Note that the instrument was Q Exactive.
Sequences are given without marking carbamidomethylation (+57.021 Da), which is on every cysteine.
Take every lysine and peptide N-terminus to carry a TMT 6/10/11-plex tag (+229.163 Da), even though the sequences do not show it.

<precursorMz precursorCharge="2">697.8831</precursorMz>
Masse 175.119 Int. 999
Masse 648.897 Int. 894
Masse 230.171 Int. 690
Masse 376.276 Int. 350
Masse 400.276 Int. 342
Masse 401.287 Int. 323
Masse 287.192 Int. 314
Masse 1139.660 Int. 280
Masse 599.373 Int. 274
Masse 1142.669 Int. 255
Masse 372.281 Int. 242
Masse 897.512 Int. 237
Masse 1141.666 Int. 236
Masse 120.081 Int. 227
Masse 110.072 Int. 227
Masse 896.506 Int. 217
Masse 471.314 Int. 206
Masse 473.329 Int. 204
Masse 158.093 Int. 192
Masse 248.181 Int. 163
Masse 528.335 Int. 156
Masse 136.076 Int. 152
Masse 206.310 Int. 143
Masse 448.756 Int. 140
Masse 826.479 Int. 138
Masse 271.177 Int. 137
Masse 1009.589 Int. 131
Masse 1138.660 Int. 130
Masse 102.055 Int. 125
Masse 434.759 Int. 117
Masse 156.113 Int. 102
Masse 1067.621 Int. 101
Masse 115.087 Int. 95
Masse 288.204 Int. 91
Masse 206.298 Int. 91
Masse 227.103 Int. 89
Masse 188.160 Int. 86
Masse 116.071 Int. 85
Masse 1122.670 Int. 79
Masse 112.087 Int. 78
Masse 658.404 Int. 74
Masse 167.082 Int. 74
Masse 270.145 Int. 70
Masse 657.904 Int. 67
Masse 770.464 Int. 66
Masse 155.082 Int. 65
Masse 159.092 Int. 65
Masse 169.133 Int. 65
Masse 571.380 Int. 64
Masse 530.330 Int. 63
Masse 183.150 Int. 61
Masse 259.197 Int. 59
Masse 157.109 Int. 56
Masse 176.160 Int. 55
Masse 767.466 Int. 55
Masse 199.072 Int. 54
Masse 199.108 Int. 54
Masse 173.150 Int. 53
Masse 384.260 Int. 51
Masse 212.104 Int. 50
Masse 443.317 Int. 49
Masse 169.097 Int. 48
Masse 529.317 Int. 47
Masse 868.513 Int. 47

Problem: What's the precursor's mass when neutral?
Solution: The calculation (m/z − 1.00728) × 2 returns 1393.752 Da.

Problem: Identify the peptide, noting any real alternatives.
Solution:
- GLAGAVS[+79.9663]ELLR (confidence 0.99)

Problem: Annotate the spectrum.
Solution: y1+ 175.119, precursor-H3PO4++ 648.897, cleaved tag 230.171, b2+ 400.276, y3+ 401.287, b1+ 287.192, b5+ 599.373, a2+ 372.281, y9-H3PO4+ 897.512, b8-H3PO4+ 896.506, b3+ 471.314, y1-NH3+ 158.093, b4+ 528.335, y8-H3PO4+ 826.479, y2-NH3+ 271.177, b9-H3PO4+ 1009.589, imm E 102.055, y2+ 288.204, b10-H3PO4+ 1122.670, imm R-NH3 112.087, a5+ 571.380, y4+ 530.330, a1+ 259.197, y1-H2O+ 157.109, b7-H3PO4+ 767.466, y3-NH3+ 384.260, a3+ 443.317